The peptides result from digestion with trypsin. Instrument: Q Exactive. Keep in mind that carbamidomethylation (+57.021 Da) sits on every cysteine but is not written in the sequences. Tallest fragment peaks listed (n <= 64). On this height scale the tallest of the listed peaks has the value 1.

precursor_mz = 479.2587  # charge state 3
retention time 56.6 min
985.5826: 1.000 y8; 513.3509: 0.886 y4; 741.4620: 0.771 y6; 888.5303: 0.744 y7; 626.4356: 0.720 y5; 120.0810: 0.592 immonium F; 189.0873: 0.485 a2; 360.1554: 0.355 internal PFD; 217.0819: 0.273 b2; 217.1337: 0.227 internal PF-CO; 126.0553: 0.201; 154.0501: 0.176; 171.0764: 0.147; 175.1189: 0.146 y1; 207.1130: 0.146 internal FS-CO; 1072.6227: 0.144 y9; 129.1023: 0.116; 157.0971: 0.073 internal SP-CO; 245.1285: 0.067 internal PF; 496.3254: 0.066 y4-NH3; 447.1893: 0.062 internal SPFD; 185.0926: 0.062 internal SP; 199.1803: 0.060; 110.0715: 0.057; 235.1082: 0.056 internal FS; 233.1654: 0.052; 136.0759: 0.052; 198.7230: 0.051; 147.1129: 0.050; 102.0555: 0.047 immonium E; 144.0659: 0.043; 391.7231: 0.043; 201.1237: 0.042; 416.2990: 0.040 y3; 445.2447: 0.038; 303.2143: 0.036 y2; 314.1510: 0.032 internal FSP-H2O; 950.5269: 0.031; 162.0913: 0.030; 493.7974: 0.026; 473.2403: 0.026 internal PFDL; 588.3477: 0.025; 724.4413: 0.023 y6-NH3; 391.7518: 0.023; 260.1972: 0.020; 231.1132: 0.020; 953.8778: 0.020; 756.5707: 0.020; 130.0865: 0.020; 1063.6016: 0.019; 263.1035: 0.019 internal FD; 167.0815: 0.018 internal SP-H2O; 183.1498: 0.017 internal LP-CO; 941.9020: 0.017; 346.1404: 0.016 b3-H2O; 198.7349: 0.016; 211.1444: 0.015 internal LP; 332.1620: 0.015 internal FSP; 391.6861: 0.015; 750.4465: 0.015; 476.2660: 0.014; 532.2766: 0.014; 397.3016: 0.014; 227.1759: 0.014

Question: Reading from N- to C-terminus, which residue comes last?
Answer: Arginine, symbol R.

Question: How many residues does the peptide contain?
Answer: The peptide has 12 residues.

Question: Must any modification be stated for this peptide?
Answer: No modifications to list.

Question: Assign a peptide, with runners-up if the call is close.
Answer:
#1 SEFSPFDLPLKR, 99%

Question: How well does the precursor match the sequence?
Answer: m/z calculated: 479.2575. Resulting error: +2.5 ppm.

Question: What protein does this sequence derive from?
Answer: (P)ppGpp synthetase (FUT82_12790, A0A0B7GXH4, Treponema phagedenis), residues 172 to 183.

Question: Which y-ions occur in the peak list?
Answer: y1, y2, y3, y4, y5, y6, y7, y8 and y9.